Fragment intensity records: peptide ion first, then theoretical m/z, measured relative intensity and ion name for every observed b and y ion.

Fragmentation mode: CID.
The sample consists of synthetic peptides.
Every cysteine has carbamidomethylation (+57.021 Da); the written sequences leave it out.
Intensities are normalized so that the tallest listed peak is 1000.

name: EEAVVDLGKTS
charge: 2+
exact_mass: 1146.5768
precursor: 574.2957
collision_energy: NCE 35
MZ: [207.098, 259.092, 330.130, 335.193, 360.200, 392.214, 409.735, 429.198, 445.253, 471.251, 505.298, 509.774, 521.774, 528.266, 620.325, 643.293, 719.393, 756.377, 813.399, 818.462, 889.499, 941.494, 1042.542]
i: [125, 42, 83, 83, 21, 406, 31, 146, 31, 42, 292, 52, 208, 177, 771, 94, 1000, 146, 94, 146, 167, 385, 62]
assignment: ["y2", "b2", "b3", "y3", "y7 2+", "y4", "y8 2+", "b4", "y9 2+", "b9 2+", "y5", "y10 2+", "b10 2+", "b5", "y6", "b6", "y7", "b7", "b8", "y8", "y9", "b9", "b10"]

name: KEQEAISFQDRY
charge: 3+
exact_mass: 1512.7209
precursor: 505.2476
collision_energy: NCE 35
MZ: [182.081, 258.145, 291.138, 293.645, 338.182, 350.187, 364.672, 386.203, 393.703, 408.188, 453.209, 464.730, 467.237, 515.246, 531.267, 564.770, 581.268, 586.283, 588.780, 628.799, 666.831, 693.320, 699.367, 728.336, 786.399, 815.368, 928.452, 933.468]
i: [300, 10, 70, 60, 40, 190, 310, 20, 210, 770, 440, 100, 210, 40, 230, 50, 650, 490, 50, 20, 1000, 60, 540, 220, 180, 430, 20, 30]
assignment: ["y1", "b2", "y4 2+", "b5 2+", "y2", "b6 2+", "y5 2+", "b3", "b7 2+", "y6 2+", "y3", "y7 2+", "b8 2+", "b4", "b9 2+", "y9 2+", "y4", "b5", "b10 2+", "y10 2+", "b11 2+", "y11 2+", "b6", "y5", "b7", "y6", "y7", "b8"]

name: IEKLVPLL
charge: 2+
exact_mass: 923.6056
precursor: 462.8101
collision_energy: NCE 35
MZ: [132.102, 243.134, 245.186, 340.721, 342.239, 371.229, 397.263, 406.268, 441.307, 484.313, 583.381, 680.434, 682.486, 793.518, 811.529]
i: [30, 160, 50, 120, 1000, 40, 510, 180, 210, 40, 890, 100, 230, 360, 80]
assignment: ["y1", "b2", "y2", "b6 2+", "y3", "b3", "b7 2+", "y7 2+", "y4", "b4", "b5", "b6", "y6", "b7", "y7"]

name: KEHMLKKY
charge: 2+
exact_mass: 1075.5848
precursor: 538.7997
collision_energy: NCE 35
MZ: [182.081, 258.145, 310.176, 320.168, 384.215, 395.204, 410.231, 438.271, 448.263, 474.752, 526.244, 551.355, 639.328, 682.396, 767.423, 819.455, 895.518, 948.497]
i: [20, 40, 210, 30, 30, 40, 60, 110, 1000, 60, 70, 50, 180, 80, 420, 160, 30, 110]
assignment: ["y1", "b2", "y2", "b5 2+", "b6 2+", "b3", "y6 2+", "y3", "b7 2+", "y7 2+", "b4", "y4", "b5", "y5", "b6", "y6", "b7", "y7"]

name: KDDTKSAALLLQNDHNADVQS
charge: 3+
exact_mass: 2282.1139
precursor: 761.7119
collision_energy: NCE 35
MZ: [234.108, 333.177, 359.156, 373.688, 522.290, 578.832, 642.862, 675.331, 699.883, 733.865, 746.368, 825.926, 882.947, 912.466, 918.466, 962.990, 975.979, 999.413, 1020.503, 1025.514, 1043.573, 1078.017, 1089.543]
i: [22, 11, 11, 22, 22, 44, 44, 33, 33, 33, 11, 22, 22, 11, 100, 22, 478, 11, 11, 1000, 11, 11, 22]
assignment: ["y2", "y3", "b3", "b7 2+", "b10 2+", "b11 2+", "b12 2+", "b6", "b13 2+", "y13 2+", "b7", "b15 2+", "b16 2+", "y17 2+", "b17 2+", "y18 2+", "b18 2+", "y9", "y19 2+", "b19 2+", "b10", "y20 2+", "b20 2+"]

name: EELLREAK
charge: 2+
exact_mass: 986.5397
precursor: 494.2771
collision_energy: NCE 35
MZ: [147.113, 218.150, 259.092, 347.193, 365.235, 372.177, 385.706, 421.224, 429.756, 485.261, 503.294, 616.378, 729.462, 770.404, 841.441]
i: [20, 150, 30, 20, 100, 20, 10, 30, 90, 1000, 30, 50, 60, 200, 60]
assignment: ["y1", "y2", "b2", "y3", "y6 2+", "b3", "b6 2+", "b7 2+", "y7 2+", "b4", "y4", "y5", "y6", "b6", "b7"]

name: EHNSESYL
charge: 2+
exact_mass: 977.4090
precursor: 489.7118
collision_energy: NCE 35
MZ: [267.109, 295.165, 342.633, 381.152, 382.197, 424.164, 425.190, 468.184, 511.240, 597.226, 598.272, 684.258, 712.315, 847.322, 849.374]
i: [20, 340, 20, 20, 120, 540, 10, 50, 20, 190, 60, 310, 20, 1000, 10]
assignment: ["b2", "y2", "b6 2+", "b3", "y3", "b7 2+", "y7 2+", "b4", "y4", "b5", "y5", "b6", "y6", "b7", "y7"]

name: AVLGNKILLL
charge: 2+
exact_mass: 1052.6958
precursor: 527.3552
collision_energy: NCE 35
MZ: [171.113, 245.186, 284.197, 300.228, 341.218, 358.270, 405.266, 442.302, 455.261, 461.808, 471.354, 491.837, 583.356, 696.440, 713.492, 770.513, 809.524, 883.598, 922.608]
i: [30, 120, 20, 10, 30, 30, 50, 210, 30, 1000, 20, 10, 30, 70, 20, 90, 280, 120, 170]
assignment: ["b2", "y2", "b3", "y5 2+", "b4", "y3", "b8 2+", "y8 2+", "b5", "b9 2+", "y4", "y9 2+", "b6", "b7", "y6", "y7", "b8", "y8", "b9"]

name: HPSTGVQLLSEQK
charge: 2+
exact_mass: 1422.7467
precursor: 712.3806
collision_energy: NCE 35
MZ: [235.119, 491.246, 643.851, 933.515, 1102.610, 1149.590, 1189.642, 1286.695]
i: [389, 111, 1000, 111, 111, 56, 722, 111]
assignment: ["b2", "y4", "y12 2+", "b9", "y10", "b11", "y11", "y12"]

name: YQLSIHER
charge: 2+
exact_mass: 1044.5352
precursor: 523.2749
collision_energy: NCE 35
MZ: [175.119, 292.129, 304.162, 377.714, 405.213, 441.220, 492.245, 554.305, 605.329, 641.337, 742.388, 754.421, 871.431, 882.479]
i: [20, 470, 60, 60, 120, 220, 30, 110, 10, 510, 40, 1000, 30, 20]
assignment: ["y1", "b2", "y2", "y6 2+", "b3", "y3", "b4", "y4", "b5", "y5", "b6", "y6", "b7", "y7"]

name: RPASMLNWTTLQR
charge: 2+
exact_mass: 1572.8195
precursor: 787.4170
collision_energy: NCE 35
MZ: [254.161, 303.178, 325.198, 385.703, 412.230, 416.262, 478.742, 516.285, 517.309, 529.266, 543.271, 579.790, 618.357, 636.332, 656.355, 660.840, 700.361, 709.366, 770.398, 804.436, 918.479, 956.477, 1031.563, 1057.525, 1158.572, 1162.604, 1249.636, 1271.656, 1320.673, 1399.715, 1417.726]
i: [32, 43, 21, 21, 43, 74, 117, 53, 117, 53, 53, 43, 138, 32, 170, 11, 74, 117, 511, 149, 202, 234, 192, 309, 277, 106, 202, 287, 170, 617, 1000]
assignment: ["b2", "y2", "b3", "b7 2+", "b4", "y3", "b8 2+", "y8 2+", "y4", "b9 2+", "b5", "b10 2+", "y5", "b11 2+", "b6", "y11 2+", "b12 2+", "y12 2+", "b7", "y6", "y7", "b8", "y8", "b9", "b10", "y9", "y10", "b11", "y11", "b12", "y12"]

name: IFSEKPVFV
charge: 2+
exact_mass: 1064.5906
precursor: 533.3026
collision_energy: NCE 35
MZ: [261.160, 265.155, 348.192, 403.226, 461.276, 474.763, 477.234, 589.371, 605.329, 718.413, 801.451, 805.445, 948.519, 952.514]
i: [330, 120, 30, 10, 80, 210, 80, 50, 30, 60, 170, 1000, 220, 50]
assignment: ["b2", "y2", "b3", "y7 2+", "y4", "b8 2+", "b4", "y5", "b5", "y6", "b7", "y7", "b8", "y8"]